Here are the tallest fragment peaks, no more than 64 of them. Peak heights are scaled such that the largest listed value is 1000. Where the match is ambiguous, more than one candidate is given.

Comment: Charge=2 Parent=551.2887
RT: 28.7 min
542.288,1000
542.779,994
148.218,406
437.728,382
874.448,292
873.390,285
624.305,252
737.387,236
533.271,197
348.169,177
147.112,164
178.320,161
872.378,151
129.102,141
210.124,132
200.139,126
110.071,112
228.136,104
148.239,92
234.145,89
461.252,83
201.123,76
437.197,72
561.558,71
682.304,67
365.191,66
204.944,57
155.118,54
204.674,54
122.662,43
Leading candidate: QVHITGMTSK [0.99]
Mods: none | Molecular formula: C46H80N14O15S | Monoisotopic mass: 1100.5648 Da | Matched intensity: 71% | Cleavages seen: 5 of 9 | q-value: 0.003 | Observed mass: 1100.563 Da | Termini: one end was not made by the enzyme
Annotated peaks: y1 147.112, y2 234.145, y6 624.305, y7 737.387, y8 874.448, y8^2 437.728, b2 228.136, b3 365.191, y1-H2O 129.102, b2-H2O 210.124, b3-NH3 348.169, b4-NH3 461.252, a2 200.139, precursor-H2O^2 542.288, precursor-NH3^2 542.779, imm. H 110.071

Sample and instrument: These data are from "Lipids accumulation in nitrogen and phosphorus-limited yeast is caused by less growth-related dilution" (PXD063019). Organisms in this study: Yarrowia lipolytica and Rhodotorula toruloides. The proteins had been digested by trypsin. Fragmentation mode: HCD.